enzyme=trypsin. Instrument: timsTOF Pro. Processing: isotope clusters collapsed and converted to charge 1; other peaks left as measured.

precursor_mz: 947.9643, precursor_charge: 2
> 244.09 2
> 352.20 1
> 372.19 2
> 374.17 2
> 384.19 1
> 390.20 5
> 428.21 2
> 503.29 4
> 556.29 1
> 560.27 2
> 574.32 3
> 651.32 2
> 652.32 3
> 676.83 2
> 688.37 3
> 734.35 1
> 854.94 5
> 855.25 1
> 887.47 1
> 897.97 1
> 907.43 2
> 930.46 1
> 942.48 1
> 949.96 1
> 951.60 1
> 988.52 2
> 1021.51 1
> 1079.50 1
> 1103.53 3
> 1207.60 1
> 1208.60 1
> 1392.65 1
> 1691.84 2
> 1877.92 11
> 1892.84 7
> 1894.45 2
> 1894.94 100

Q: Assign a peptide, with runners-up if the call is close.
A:
- ADLQNHLDTAQNALQDK (secure, 99%)

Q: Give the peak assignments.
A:
372.19: y3-H2O
390.20: y3
428.21: b4
503.29: y4
574.32: y5
688.37: y6
734.35: y13++
854.94: y15++
887.47: y8
907.43: b8
988.52: y9
1079.50: b10
1103.53: y10
1392.65: b13
1691.84: y15-NH3
1894.94: p